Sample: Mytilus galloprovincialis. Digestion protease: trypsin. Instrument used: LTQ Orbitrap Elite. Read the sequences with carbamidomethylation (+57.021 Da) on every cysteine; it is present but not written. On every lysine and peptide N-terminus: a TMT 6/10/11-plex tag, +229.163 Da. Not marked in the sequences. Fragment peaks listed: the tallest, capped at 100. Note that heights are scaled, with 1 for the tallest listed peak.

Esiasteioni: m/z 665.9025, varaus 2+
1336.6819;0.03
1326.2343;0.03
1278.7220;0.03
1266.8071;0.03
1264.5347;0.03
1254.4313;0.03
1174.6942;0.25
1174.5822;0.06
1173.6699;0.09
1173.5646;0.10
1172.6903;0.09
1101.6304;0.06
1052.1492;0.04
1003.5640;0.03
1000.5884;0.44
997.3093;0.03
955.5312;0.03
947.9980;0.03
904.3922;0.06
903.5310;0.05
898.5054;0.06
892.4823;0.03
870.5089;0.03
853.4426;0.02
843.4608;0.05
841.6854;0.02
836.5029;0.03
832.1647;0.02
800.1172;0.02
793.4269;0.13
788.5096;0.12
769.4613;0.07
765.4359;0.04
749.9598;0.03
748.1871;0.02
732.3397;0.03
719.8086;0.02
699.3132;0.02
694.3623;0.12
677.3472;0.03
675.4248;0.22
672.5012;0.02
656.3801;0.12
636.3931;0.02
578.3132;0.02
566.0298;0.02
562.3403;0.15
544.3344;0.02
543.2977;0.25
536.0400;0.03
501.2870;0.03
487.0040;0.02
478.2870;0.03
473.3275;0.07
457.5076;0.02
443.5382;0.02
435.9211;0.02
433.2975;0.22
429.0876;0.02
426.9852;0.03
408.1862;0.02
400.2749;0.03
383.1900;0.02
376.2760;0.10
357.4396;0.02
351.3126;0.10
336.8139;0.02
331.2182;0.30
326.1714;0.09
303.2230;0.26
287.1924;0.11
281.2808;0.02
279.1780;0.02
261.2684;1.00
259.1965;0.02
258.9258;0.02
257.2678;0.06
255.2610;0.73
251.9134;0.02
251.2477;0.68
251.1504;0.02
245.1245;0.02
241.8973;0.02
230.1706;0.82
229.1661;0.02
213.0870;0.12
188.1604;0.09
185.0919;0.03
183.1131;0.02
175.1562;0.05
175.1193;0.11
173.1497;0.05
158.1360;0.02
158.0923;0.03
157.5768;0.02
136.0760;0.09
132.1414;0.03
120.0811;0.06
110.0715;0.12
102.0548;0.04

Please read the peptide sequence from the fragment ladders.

Precursor: m/z 665.9025; charge: 2+; neutral mass: 1329.790 Da.

For the y series, read from the C-terminus and start from water plus a proton (19.018):
y1 376.2760: +357.2582 = K(+229.16)
y2 433.2975: +57.0215 = G
y3 562.3403: +129.0428 = E
y4 675.4248: +113.0845 = L/I
y5 788.5096: +113.0848 = L/I
y6 903.5310: +115.0214 = D
y7 1000.5884: +97.0574 = P
Remainder from the last y ion to MH+: 330.21 = T with the terminal +229.16

b ions read from the N-terminal end; the starting point is a proton (1.007):
b1 331.2182: +330.2109 = T with the terminal +229.16
b3 543.2977: +212.0795 = possibly D + P (order not shown)
b4 656.3801: +113.0824 = L/I
b5 769.4613: +113.0812 = L/I
b6 898.5054: +129.0441 = E
b7 955.5312: +57.0258 = G
From the final b ion to the whole peptide (MH+ minus water): 357.26 = K(+229.16)

The match is TPDILEGK (calculated mass 1329.791 Da). The steps do not tell L from I, so the letters chosen there are not shown by the ladders.

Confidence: almost certain, 99%
Matched peaks:
102.0548,imm E
230.1706,tag ion
303.2230,a1
326.1714,int PDI
331.2182,b1
376.2760,y1
400.2749,a2
433.2975,y2
543.2977,b3
544.3344,y3-H2O
562.3403,y3
656.3801,b4
675.4248,y4
769.4613,b5
788.5096,y5
870.5089,a6
898.5054,b6
903.5310,y6
955.5312,b7
1000.5884,y7